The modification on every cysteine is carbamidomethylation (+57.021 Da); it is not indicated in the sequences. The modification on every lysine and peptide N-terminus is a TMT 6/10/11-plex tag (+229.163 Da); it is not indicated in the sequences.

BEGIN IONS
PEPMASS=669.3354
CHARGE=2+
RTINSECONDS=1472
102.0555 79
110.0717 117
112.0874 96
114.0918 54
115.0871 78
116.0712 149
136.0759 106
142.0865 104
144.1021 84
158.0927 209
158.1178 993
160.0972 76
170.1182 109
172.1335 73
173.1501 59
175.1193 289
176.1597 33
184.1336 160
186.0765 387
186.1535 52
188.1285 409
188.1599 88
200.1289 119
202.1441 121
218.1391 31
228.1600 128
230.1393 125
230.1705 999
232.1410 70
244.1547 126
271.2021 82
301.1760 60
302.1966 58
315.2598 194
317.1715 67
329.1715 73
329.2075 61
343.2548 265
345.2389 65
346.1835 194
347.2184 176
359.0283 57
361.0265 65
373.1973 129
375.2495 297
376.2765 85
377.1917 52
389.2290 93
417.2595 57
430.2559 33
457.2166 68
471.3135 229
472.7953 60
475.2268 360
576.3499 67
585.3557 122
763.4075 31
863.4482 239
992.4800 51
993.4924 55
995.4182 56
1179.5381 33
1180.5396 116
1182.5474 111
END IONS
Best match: LQNYDENGR
How sure: firm, 99%
Modified residues: only the fixed ones
Precursor error: -0.9 ppm
Protein: Stonin-2 (Ston2, Q8BZ60)
Residues: 484-492
Taxon: Mus musculus
Measured neutral mass: 1336.656 Da
Order taken from the database: Y4-D5
Peak labels: {"175.1193": "y1", "232.1410": "y2", "346.1835": "y3", "475.2268": "y4", "995.4182": "y8", "343.2548": "b1", "471.3135": "b2", "585.3557": "b3", "863.4482": "b5", "158.0927": "y1-NH3", "457.2166": "y4-H2O", "315.2598": "a1", "102.0555": "imm E", "112.0874": "imm R-NH3", "136.0759": "imm Y", "230.1705": "cleaved tag"}

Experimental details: The sample material stems from Mus musculus. The sample: strain: C57BL/6 background; material: tibialis anterior muscle; health: mixed: healthy and Duchenne muscular dystrophy models; multiplexed genotypes: wild type, mdx, mdx52 (3 mice each); fraction: IEF fraction 37. Digested with trypsin. Fragmentation: HCD; instrument: Q Exactive.